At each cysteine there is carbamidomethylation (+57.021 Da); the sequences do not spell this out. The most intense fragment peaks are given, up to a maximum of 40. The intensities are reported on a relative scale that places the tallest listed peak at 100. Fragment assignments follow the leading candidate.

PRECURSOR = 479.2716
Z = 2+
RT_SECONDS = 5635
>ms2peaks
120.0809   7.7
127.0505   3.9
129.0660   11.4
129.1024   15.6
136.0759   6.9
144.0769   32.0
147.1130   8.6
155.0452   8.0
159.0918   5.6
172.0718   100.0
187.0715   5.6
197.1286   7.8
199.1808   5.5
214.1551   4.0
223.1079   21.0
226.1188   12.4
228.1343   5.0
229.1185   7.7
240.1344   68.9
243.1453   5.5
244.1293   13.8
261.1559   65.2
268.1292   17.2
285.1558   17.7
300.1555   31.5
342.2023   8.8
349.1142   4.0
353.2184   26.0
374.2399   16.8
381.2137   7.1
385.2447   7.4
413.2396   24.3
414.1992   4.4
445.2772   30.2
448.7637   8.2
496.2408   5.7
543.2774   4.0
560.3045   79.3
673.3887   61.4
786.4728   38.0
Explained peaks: y1 147.1130; y2 261.1559; y3 374.2399; y4 445.2772; y5 560.3045; y6 673.3887; y7 786.4728; b1 172.0718; b2 285.1558; y1-18 129.1024; y2-18 243.1453; y2-17 244.1293; y5-17 543.2774; b2-17 268.1292; b3-17 381.2137; b4-17 496.2408; a1 144.0769; internal-DA 187.0715; internal-IN 228.1343; internal-ID 229.1185; internal-IDA 300.1555; internal-IID 342.2023; internal-IIDA 413.2396; internal-DAIN 414.1992
Best hit: (carb)-QIIDAINK
Confidence: leaning, 80%

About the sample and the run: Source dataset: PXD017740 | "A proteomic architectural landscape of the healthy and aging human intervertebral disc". The sample was prepared from Homo sapiens. Sample conditions: material: intervertebral disc; extract: 4M guanidine hydrochloride extract, tryptic peptides; fraction: high pH reversed-phase fraction 2. enzyme=trypsin. Instrument used: Orbitrap Fusion Lumos. Fragmentation used: HCD.